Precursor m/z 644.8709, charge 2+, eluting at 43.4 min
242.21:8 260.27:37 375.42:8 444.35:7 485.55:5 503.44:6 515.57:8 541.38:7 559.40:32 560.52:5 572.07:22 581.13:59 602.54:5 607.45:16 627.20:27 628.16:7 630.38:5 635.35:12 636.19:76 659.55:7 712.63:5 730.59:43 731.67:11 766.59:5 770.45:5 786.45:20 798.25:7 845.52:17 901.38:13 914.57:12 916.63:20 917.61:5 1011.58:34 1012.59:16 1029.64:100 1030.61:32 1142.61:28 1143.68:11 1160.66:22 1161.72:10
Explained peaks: [(260.27, "y2"), (375.42, "y3"), (503.44, "y4"), (602.54, "y5"), (659.55, "y6"), (730.59, "y7"), (845.52, "y8"), (916.63, "y9"), (1029.64, "y10"), (1160.66, "y11"), (581.13, "y11++"), (444.35, "b4"), (559.40, "b5"), (630.38, "b6"), (786.45, "b8"), (914.57, "b9"), (1142.61, "b11"), (712.63, "y7-H2O"), (541.38, "b5-H2O"), (1011.58, "b10-H2O"), (515.57, "y10++ or b10++"), (572.07, "b11++ or y11-H2O++"), (636.19, "precursor-H2O++"), (560.52, "b5 isotope"), (731.67, "y7 isotope"), (917.61, "y9 isotope"), (1030.61, "y10 isotope"), (1161.72, "y11 isotope")]
Likeliest peptide: KMLADAGVKDLK, probability 99%
Mods: none
Calculated monoisotopic mass: 1287.7221 Da
Error: +4.0 ppm
Intensity explained: 83%
Bonds covered: 11 of 11
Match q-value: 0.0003
Observed mass: 1287.727 Da

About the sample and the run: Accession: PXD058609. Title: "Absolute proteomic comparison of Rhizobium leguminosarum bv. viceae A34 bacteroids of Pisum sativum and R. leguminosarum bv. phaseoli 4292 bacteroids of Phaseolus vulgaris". Sample details: material: root nodule bacteroids. The protease used was trypsin. Note that the data were acquired on LTQ Orbitrap with CID fragmentation. MS2 resolution: low (0.5 m/z tolerance).